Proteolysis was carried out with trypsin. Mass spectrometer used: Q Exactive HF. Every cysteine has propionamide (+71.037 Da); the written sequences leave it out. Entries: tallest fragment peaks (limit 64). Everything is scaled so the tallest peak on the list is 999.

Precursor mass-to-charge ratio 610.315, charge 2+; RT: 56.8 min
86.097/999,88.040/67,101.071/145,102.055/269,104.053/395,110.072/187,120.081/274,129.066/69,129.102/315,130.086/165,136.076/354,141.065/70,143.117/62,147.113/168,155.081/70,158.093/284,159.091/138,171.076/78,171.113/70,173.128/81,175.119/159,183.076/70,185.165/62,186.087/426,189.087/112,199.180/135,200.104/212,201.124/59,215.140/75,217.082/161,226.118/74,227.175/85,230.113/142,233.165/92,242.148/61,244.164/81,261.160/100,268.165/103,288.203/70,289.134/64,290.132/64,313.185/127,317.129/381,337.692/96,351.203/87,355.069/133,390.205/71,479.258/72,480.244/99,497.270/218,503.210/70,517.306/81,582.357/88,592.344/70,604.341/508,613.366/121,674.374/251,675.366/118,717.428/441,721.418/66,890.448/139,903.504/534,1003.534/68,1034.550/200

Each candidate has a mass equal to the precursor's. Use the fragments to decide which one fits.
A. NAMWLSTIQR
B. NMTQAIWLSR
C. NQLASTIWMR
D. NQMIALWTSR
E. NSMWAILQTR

The peptide is NAMWLSTIQR (A). Matching b and y ions: 9 for A, 1 for B, 1 for C, 1 for D and 2 for E.

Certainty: 99%
Peak identities:
Imm-L/I 86.097
y7 903.504
y5 604.341
y6 717.428
b2 186.087
Imm-M 104.053
b3 317.129
a2 158.093
y8 1034.550
y1 175.119
Imm-Q 101.071
Imm-W 159.091
ST internal 189.087
LS-CO internal 173.128
y4 517.306
ST-H2O internal 171.076
TI internal 215.140
b4 503.210
a3 289.134
IQ internal 242.148
LS internal 201.124